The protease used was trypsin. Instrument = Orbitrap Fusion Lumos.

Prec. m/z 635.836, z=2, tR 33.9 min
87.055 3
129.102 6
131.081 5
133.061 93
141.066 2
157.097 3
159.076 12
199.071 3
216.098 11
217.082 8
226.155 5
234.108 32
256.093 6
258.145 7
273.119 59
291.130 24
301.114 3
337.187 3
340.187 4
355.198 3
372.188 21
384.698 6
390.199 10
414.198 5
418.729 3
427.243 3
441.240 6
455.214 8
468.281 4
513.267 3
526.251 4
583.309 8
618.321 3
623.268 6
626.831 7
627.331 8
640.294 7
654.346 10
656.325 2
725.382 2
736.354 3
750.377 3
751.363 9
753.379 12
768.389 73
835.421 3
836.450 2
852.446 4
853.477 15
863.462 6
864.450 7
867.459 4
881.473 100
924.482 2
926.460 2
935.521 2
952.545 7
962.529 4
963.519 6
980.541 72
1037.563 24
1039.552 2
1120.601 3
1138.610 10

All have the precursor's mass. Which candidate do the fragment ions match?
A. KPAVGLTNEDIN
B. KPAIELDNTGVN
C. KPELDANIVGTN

KPELDANIVGTN, listed as C.

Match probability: 99%
Labelled peaks: {"imm(N)": 87.055, "int VG-CO": 129.102, "int GT-CO": 131.081, "y1": 133.061, "int GT-H2O": 141.066, "int VG": 157.097, "int GT": 159.076, "y2-H2O": 216.098, "y2-NH3": 217.082, "b2": 226.155, "y2": 234.108, "int VGT": 258.145, "y3-H2O": 273.119, "y3": 291.130, "int DAN": 301.114, "b3-H2O": 337.187, "int PEL": 340.187, "b3": 355.198, "y4-H2O": 372.188, "b7 2+": 384.698, "y4": 390.199, "int LDAN": 414.198, "b8 2+": 441.240, "int PELD": 455.214, "b4": 468.281, "int PELDA": 526.251, "b5": 583.309, "parent-H2O 2+": 626.831, "parent-H2O 2+ M+1": 627.331, "int PELDAN": 640.294, "b6": 654.346, "b7-H2O": 750.377, "b7-NH3": 751.363, "b7": 768.389, "a8": 853.477, "b8-H2O": 863.462, "b8-NH3": 864.450, "b8": 881.473, "a9": 952.545, "b9-H2O": 962.529, "b9-NH3": 963.519, "b9": 980.541, "b10": 1037.563, "b11-H2O": 1120.601, "b11": 1138.610}